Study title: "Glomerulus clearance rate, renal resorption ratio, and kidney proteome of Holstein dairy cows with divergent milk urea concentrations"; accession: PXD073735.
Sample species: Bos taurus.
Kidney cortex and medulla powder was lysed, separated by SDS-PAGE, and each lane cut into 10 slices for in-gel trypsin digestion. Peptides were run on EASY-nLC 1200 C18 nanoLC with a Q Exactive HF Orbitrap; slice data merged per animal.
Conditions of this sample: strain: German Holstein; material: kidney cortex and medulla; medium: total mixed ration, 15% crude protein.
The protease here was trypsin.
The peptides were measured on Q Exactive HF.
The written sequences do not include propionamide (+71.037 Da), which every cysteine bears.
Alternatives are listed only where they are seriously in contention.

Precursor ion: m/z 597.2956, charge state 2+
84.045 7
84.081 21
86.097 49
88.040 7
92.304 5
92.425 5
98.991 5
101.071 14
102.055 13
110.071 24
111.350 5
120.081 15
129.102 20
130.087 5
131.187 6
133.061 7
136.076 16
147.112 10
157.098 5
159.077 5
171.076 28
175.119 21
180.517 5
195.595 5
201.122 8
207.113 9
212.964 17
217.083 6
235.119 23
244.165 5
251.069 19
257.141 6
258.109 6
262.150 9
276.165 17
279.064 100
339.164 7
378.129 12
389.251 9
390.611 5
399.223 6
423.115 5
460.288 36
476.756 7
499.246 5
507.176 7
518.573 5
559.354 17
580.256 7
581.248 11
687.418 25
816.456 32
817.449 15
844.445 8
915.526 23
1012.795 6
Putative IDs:
  DM[Dioxidation]VEQVAITR (fairly confident)
Modifications: dioxidation on M2
Formula: C48H84N14O19S
Calculated monoisotopic mass: 1192.5758 Da
Error: +0.7 ppm
Share of listed intensity explained: 53%
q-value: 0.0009
Order not fixed by the main ion series: D1-M2
Peak annotations:
m/z 84.045: immonium E-H2O
m/z 86.097: immonium L/I
m/z 88.040: a_1
m/z 101.071: immonium Q
m/z 102.055: immonium E
m/z 175.119: y_1
m/z 251.069: a_2
m/z 258.109: internal EQ
m/z 276.165: y_2
m/z 279.064: b_2
m/z 378.129: b_3
m/z 389.251: y_3
m/z 460.288: y_4
m/z 507.176: b_4
m/z 559.354: y_5
m/z 687.418: y_6
m/z 816.456: y_7
m/z 915.526: y_8